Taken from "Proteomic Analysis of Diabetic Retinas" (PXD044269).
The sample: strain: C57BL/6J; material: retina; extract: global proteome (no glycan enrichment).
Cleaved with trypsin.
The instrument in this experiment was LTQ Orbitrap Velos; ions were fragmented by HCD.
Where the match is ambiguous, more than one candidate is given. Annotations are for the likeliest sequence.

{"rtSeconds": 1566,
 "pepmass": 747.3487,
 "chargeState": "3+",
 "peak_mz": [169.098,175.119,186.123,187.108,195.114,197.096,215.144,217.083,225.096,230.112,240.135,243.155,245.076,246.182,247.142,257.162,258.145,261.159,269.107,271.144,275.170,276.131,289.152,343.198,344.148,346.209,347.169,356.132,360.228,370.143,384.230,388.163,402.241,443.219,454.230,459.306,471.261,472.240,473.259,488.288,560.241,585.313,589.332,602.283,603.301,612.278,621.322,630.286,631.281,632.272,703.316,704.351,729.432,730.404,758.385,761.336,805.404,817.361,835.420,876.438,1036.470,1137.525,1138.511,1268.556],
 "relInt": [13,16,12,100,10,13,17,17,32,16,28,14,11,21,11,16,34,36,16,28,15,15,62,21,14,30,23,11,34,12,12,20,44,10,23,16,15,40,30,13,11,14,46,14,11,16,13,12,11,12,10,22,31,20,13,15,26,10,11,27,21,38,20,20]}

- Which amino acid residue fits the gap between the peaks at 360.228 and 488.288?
  Difference 128.060, in line with glutamine (Q) (residue mass 128.059).

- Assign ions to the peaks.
  - 187.108: a2
- 246.182: y2
- 343.198: b3
- 360.228: y3
- 388.163: YSH internal
- 454.230: b4-H2O
- 471.261: y4-NH3
- 472.240: b4
- 488.288: y4
- 585.313: b5
- 589.332: y5
- 703.316: y12^2
- 704.351: y6
- 805.404: y7
- 817.361: b14-H2O^2
- 835.420: b7
- 876.438: y8
- 1036.470: y9
- 1137.525: y10
- 1268.556: y11

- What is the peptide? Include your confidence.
  #1 DVKEIYSHMTC(+57.02)ATDTQNVK, probability 99%

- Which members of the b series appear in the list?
  b3, b4, b5 and b7.

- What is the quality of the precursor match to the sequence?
  The mass error is -0.3 ppm, as the calculated m/z is 747.3489.

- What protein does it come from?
  Guanine nucleotide-binding protein G(t) subunit alpha-1 (Gnat1, P20612), residues 311 to 329; number of other genes with the same peptide: 1.